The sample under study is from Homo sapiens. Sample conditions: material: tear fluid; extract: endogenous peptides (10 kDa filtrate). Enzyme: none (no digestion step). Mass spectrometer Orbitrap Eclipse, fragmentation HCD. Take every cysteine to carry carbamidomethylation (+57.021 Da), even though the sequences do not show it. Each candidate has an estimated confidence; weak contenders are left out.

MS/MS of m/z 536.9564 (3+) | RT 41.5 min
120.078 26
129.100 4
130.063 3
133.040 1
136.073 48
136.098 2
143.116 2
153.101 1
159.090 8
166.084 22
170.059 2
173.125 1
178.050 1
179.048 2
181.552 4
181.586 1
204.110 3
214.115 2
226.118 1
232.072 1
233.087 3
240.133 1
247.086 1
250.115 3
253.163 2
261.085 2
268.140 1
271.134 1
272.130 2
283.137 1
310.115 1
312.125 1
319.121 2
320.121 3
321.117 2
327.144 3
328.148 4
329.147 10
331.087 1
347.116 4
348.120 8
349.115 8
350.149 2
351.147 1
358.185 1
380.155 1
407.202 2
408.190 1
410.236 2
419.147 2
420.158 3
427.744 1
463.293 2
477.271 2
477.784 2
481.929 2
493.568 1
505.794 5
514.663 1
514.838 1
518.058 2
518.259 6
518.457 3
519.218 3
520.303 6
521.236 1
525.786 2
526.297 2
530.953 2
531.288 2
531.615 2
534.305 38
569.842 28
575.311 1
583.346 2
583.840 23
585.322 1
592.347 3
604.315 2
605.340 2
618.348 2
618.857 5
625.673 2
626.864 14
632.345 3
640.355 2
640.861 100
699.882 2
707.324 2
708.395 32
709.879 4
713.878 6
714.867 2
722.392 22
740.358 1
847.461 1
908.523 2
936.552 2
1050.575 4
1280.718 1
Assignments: 120.078 immonium F, 136.073 immonium Y, 166.084 y1, 253.163 b2-NH3, 329.147 y2, 427.744 b7²⁺, 505.794 b9²⁺, 525.786 b10-NH3²⁺, 530.953 prec-H2O³⁺, 531.288 prec-NH3³⁺, 534.305 b10²⁺, 583.840 b11²⁺, 632.345 b12-NH3²⁺, 640.861 b12²⁺, 713.878 b13-NH3²⁺, 722.392 b13²⁺, 1050.575 b10-NH3, 1280.718 b12
Candidates, best first:
1) LRARQQTVGGVNYF (0.90)
Elemental formula: C71H113N23O20 | Bonds covered: 6 of 13 | Taxon: Homo sapiens | Precursor neutral mass: 1607.847 Da